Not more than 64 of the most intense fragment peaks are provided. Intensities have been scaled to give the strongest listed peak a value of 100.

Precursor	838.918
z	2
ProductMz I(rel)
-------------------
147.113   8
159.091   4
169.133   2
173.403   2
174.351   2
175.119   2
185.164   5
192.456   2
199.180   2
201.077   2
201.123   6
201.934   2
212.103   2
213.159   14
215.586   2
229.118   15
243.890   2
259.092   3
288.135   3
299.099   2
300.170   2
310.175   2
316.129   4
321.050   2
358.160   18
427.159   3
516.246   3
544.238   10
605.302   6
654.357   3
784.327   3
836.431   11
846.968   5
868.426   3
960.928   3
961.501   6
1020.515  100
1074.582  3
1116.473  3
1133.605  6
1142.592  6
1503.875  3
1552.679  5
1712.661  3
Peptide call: VEEWLPSPSGVWYK
Probability correct: 99%
Could also be: none found
Elemental formula: C81H113N17O22
Monoisotopic mass: 1675.8246 Da
Explained intensity: 67%
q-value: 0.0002
Organism: Mus musculus
Observed mass: 1675.821 Da
Peak annotations: {"y9": 1020.52, "b3": 358.16, "b2": 229.12, "y7": 836.43, "b4": 544.24, "y1": 147.11, "y10": 1133.61, "a2": 201.12, "int. EW": 316.13, "Imm-W": 159.09, "int. EE": 259.09, "int. EW-CO": 288.14, "a4": 516.25, "int. WL": 300.17, "y2": 310.18}

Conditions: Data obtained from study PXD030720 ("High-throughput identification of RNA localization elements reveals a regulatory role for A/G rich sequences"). Species sampled: Mus musculus. Sample details: material: RNA pull-down eluate from differentiated neuronal cell lysate; extract: desthiobiotinylated RNA affinity purification. Enzyme used for proteolysis: trypsin. MS used: Q Exactive HF. Multiply charged fragments may be listed at their singly charged m/z, since the data were charge-deconvoluted.